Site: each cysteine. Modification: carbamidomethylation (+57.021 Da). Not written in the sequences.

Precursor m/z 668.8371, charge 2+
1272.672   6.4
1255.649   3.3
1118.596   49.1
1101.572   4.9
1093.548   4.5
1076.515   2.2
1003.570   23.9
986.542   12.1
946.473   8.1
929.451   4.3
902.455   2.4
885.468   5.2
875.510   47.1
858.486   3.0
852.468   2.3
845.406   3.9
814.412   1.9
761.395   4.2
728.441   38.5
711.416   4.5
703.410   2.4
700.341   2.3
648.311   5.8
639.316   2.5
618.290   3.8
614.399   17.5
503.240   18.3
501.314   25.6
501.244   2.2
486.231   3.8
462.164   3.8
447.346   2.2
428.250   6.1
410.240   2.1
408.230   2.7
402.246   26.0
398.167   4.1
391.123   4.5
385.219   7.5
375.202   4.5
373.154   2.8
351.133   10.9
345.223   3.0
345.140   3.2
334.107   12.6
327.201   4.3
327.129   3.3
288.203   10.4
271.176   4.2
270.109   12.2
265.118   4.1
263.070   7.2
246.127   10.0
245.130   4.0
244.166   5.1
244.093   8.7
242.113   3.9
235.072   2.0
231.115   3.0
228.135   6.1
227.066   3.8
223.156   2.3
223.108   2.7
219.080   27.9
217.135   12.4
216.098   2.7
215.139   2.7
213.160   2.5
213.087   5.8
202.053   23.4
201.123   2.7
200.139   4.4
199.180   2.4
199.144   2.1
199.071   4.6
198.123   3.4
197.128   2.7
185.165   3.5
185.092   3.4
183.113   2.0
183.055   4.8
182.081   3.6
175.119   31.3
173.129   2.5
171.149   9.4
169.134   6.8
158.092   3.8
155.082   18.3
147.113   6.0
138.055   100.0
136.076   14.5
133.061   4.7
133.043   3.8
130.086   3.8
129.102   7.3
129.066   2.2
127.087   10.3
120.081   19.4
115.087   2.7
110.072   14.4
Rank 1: AM(ox)DQFNLVNLR, 99%
Modified residues: oxidation on M2
Formula: C57H93N17O18S
Monoisotopic mass: 1335.6605 Da
Precursor mass error: -0.7 ppm
Explained intensity: 51%
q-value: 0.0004
Assignments:
ion	m/z
immonium F	120.08
b(2)-CH4SO	155.08
y(1)-NH3	158.09
y(1)	175.12
int. LV-CO	185.17
int. NL-CO	200.14
int. LV	213.16
int. DQ-CO	216.10
b(2)	219.08
int. NL	228.14
int. DQ	244.09
int. M(ox)D	263.07
b(3)-CH4SO	270.11
y(2)-NH3	271.18
y(2)	288.20
int. NLV	327.20
b(3)	334.11
int. FNL	375.20
y(3)-NH3	385.22
b(4)-CH4SO	398.17
y(3)	402.25
b(4)	462.16
y(4)	501.31
y(5)	614.40
y(6)-NH3	711.42
y(6)	728.44
y(7)-NH3	858.49
y(7)	875.51
y(8)-NH3	986.54
y(8)	1003.57
y(9)-NH3	1101.57
y(9)	1118.60

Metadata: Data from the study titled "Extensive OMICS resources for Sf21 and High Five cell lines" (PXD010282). Species in the dataset: Spodoptera frugiperda and Trichoplusia ni. Conditions of this sample: strain: Sf21; material: cells; extract: tryptic peptides, high pH reversed-phase prefractionated; method: MaxQuant Andromeda peak list, HCD FTMS. Protease: trypsin. Fragment m/z values are singly charged equivalents where a charge could be assigned, and as recorded otherwise.